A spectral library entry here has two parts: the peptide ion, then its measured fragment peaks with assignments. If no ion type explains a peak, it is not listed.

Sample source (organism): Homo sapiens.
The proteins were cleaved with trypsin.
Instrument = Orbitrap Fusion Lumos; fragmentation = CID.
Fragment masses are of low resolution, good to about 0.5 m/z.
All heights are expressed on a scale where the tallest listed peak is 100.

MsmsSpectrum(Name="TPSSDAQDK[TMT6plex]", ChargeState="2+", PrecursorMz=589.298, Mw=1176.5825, Mz=np.array([376.14, 377.11, 460.25, 488.05, 489.19, 491.22, 492.07, 538.77, 559.10, 580.33, 602.34, 619.30, 620.36, 687.28, 690.31, 802.35, 805.29, 892.36, 979.45]), RelativeIntensity=np.array([46, 17, 9, 34, 12, 56, 8, 100, 26, 99, 8, 56, 11, 11, 46, 20, 25, 25, 21]), annotation=["y1", "y1 13C", "a5", "b5", "b5 13C", "y2", "y2 13C", "y8^2+", "b6", "prec-H2O^2+", "y3-NH3", "y3", "y3 13C", "b7", "y4", "b8", "y5", "y6", "y7"])
Reliability: 99%

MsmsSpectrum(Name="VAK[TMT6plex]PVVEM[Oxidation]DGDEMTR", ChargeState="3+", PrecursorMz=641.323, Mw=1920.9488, Mz=np.array([362.73, 407.17, 412.27, 476.56, 485.76, 528.33, 529.33, 550.31, 597.39, 598.78, 599.88, 607.96, 625.30, 651.21, 697.81, 708.26, 724.48, 758.36, 823.42, 876.55, 970.33, 1099.35, 1100.47, 1198.49]), RelativeIntensity=np.array([23, 16, 45, 45, 15, 100, 12, 62, 10, 12, 26, 28, 14, 10, 86, 28, 23, 12, 54, 17, 29, 32, 10, 20]), annotation=["b5^2+", "y3", "y7^2+ or b6^2+", "b7^2+ or y8-H2O^2+", "y8^2+", "b3", "b3 13C", "y9^2+ or b8^2+", "a4", "b9-H2O^2+", "y10^2+", "b9^2+", "b4", "y5", "y12^2+", "y6", "b5", "b12^2+", "y7 or b6", "y13^2+", "y8", "y9", "y9 13C", "y10"])
Reliability: 99%

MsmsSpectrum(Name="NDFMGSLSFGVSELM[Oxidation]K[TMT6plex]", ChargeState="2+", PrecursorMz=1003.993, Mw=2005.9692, Mz=np.array([376.30, 377.19, 523.30, 636.43, 747.29, 748.24, 765.38, 834.36, 852.47, 853.46, 951.43, 1155.67, 1242.69]), RelativeIntensity=np.array([29, 16, 12, 24, 14, 16, 32, 17, 100, 70, 16, 55, 58]), annotation=["y1", "b3", "y2", "y3", "b7-H2O", "b7-NH3", "b7 or y4", "b8-H2O", "y5", "y5 13C", "y6", "y8", "y9"])
Reliability: 99%

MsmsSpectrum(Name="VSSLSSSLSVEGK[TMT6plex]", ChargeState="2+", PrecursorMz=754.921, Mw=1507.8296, Mz=np.array([376.23, 433.27, 434.12, 456.17, 562.35, 563.23, 618.46, 661.45, 662.42, 730.36, 743.31, 746.00, 748.43, 749.35, 761.37, 830.42, 848.48, 861.48, 862.51, 929.53, 947.49, 948.56, 1035.63, 1058.55, 1076.56, 1115.58, 1122.65, 1123.62, 1133.64]), RelativeIntensity=np.array([21, 66, 4, 6, 100, 14, 4, 42, 8, 4, 11, 22, 39, 5, 4, 8, 4, 21, 6, 20, 10, 15, 13, 14, 15, 5, 18, 4, 6]), annotation=["y1", "y2", "y2 13C", "b5-H2O", "y3", "y3 13C", "y10^2+", "y4", "y4 13C", "y5-H2O", "b8-H2O", "prec-H2O^2+", "y5", "y5 13C", "b8", "b9-H2O", "b9", "y6", "y6 13C", "b10-H2O", "b10", "y7", "y8", "b11-H2O", "b11", "b12-H2O", "y9", "y9 13C", "b12"])
Reliability: 99%